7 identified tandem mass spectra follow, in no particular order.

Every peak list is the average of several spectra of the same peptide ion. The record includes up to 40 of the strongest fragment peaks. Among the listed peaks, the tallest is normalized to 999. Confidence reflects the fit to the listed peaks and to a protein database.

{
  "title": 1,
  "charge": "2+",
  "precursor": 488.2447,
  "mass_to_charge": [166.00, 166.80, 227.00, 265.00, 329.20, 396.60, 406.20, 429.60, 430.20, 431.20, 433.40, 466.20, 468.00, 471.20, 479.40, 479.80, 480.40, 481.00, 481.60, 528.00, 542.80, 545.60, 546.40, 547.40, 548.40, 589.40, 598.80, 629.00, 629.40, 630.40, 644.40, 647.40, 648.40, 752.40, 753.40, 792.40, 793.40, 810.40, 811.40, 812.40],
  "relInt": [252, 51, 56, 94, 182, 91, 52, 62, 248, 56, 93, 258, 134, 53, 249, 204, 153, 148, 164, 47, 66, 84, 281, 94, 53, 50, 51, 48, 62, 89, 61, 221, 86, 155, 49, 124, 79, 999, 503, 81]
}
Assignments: y1 (166.00); y2 (329.20); y3 (430.20); y3 13C (431.20); b4 (433.40); p-H2O 2+ (479.40); b5 (546.40); b5 13C (547.40); b6-H2O (629.40); y5 (644.40); b6 (647.40); b6 13C (648.40); b7-H2O (792.40); b7-H2O 13C (793.40); b7 (810.40); b7 13C (811.40)
Candidate: APYTLTYF
Estimated probability: 0.99
Molecular formula: C49H66N8O13; Backbone bonds with an ion: 5 of 7; Stretches of unproven order: A1-Y3

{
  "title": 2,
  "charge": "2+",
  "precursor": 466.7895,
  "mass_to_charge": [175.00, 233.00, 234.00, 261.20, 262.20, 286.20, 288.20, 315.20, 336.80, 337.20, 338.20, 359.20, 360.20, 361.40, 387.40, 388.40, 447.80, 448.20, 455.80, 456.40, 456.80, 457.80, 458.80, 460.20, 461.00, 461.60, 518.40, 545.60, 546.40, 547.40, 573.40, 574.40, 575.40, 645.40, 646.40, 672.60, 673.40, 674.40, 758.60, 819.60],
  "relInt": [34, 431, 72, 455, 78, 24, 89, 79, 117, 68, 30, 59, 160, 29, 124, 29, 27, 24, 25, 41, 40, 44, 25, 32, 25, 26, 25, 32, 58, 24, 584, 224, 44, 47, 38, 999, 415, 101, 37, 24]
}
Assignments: y1 (175.00); a2 (233.00); b2 (261.20); y2 (288.20); y5 2+ (336.80); b3 (360.20); b3 13C (361.40); y3 (387.40); y3 13C (388.40); a4 (518.40); b4 (546.40); b4 13C (547.40); y4 (573.40); y4 13C (574.40); b5 (645.40); y5 (672.60); y5 13C (673.40); b6 (758.60); y6 (819.60)
Candidate: LFVWVLR
Estimated probability: 0.99
Molecular formula: C48H73N11O8; Backbone bonds with an ion: 6 of 6; Stretches of unproven order: none

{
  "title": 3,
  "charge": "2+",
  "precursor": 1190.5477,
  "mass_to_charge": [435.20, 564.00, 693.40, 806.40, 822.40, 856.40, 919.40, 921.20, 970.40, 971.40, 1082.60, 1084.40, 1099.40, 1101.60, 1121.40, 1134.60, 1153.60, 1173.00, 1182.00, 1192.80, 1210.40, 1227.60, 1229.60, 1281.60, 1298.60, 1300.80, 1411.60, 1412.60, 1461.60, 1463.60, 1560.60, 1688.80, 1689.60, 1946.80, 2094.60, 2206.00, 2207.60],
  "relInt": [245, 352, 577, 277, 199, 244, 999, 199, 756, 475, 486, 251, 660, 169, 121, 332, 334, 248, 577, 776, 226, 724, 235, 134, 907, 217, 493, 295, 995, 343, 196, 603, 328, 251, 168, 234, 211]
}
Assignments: y3 (435.20); y4 (564.00); y5 (693.40); y6 (856.40); b8 (919.40); y7 (970.40); y7 13C (971.40); b9 (1082.60); y8 (1099.40); b10 (1153.60); p-H2O 2+ (1182.00); y9-NH3 (1210.40); y9 (1227.60); b11 (1281.60); y10 (1298.60); y11 (1461.60); y12 (1560.60); y13 (1688.80); b18 (2206.00)
Candidate: [+42.0106]-AFSGTWQVYAQENYEEFLR
Estimated probability: 0.99
Molecular formula: C110H150N26O34; Backbone bonds with an ion: 12 of 18; Stretches of unproven order: A1-W6, F17-L18

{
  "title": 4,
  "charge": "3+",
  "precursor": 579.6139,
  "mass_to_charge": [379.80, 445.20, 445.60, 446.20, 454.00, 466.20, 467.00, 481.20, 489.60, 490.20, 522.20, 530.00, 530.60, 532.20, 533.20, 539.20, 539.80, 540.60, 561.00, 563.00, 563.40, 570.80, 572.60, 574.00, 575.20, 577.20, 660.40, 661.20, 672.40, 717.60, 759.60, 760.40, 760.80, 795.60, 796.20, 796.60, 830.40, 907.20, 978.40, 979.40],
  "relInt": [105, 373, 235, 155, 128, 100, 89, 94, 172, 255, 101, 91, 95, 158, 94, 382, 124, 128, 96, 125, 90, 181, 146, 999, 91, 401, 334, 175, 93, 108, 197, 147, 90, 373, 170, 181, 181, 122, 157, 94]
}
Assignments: b9-H2O 2+ (445.20); b10 2+ (490.20); y5 (532.20); b5 or b11 2+ (539.20); y6 or b13 2+ (660.40); y16 2+ (795.60); y8 (830.40); b10 (978.40); b10 13C (979.40)
Candidate: M[+15.9949]GGNYGPTIAVQNEAAK
Estimated probability: 0.90
Molecular formula: C73H117N21O26S; Backbone bonds with an ion: 4 of 16; Stretches of unproven order: G2-I9, V11-Q12, N13-K17

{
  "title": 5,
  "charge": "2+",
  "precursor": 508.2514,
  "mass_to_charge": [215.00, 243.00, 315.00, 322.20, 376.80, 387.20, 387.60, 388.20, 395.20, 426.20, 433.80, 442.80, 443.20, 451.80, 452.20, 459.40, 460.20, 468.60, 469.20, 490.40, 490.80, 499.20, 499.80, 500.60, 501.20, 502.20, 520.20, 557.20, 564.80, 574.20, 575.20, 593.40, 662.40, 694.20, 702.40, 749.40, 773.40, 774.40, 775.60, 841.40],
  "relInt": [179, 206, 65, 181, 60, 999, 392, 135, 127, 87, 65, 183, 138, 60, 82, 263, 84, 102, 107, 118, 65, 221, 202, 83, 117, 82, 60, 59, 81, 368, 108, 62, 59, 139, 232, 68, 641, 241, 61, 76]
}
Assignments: a2 (215.00); b2 (243.00); y2 (322.20); y6 2+ (387.20); y7 2+ (451.80); y3 (459.40); y3 13C (460.20); p-H2O 2+ (499.20); y4 (574.20); y4 13C (575.20); b6 (694.20); y5 (702.40); y6 (773.40); y6 13C (774.40); b7 (841.40)
Candidate: LEAQDHFR
Estimated probability: 0.99
Molecular formula: C44H66N14O14; Backbone bonds with an ion: 7 of 7; Stretches of unproven order: none

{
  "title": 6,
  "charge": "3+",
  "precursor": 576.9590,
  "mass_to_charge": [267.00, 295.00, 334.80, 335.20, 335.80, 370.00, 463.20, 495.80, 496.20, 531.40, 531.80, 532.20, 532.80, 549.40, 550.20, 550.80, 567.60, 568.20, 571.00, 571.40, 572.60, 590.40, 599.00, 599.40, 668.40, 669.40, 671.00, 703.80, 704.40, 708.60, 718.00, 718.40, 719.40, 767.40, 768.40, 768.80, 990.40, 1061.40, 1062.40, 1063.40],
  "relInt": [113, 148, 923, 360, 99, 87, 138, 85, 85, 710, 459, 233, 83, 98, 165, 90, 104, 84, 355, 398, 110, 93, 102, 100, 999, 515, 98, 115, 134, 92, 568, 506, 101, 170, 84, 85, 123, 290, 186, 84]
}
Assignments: a2 (267.00); b2 (295.00); y6 2+ (334.80); b4 (463.20); b9 2+ (495.80); b10 2+ (531.40); b5 (550.20); y5 (571.40); y5 13C (572.60); y11 2+ (590.40); y6 (668.40); y14 2+ (718.00); b15-H2O 2+ (768.80); b9 (990.40); b10 (1061.40); b10 13C (1062.40)
Candidate: MYPASPVEDAPPVSLR
Estimated probability: 0.90
Molecular formula: C77H121N19O24S; Backbone bonds with an ion: 6 of 15; Stretches of unproven order: M1-Y2, P3-A4, P6-D9, P12-R16

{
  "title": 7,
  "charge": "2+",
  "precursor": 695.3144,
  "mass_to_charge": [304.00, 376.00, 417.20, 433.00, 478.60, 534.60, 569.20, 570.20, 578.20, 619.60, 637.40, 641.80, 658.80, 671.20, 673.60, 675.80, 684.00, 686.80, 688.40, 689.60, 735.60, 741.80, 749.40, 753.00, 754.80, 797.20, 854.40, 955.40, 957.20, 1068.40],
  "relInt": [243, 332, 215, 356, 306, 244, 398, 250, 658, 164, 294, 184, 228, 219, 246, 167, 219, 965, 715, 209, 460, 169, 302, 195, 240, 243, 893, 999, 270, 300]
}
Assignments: b3-H2O (304.00); y4 (376.00); b4-H2O (417.20); y5 (433.00); y10 2+ (478.60); y11 2+ (534.60); y12 2+ (578.20); y7 (637.40); b7 (753.00); y8 (797.20); y9 (854.40); y10 (955.40); b9 (957.20); y11 (1068.40)
Candidate: AYSITGC[+57.0215]GFGGGSR
Estimated probability: 0.99
Molecular formula: C58H88N18O20S; Backbone bonds with an ion: 8 of 13; Stretches of unproven order: A1-Y2, G8-F9, G11-R14

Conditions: organism=Danio rerio. The data were collected using CID fragmentation. Fragments were measured at unit resolution, so match them within 0.5 m/z.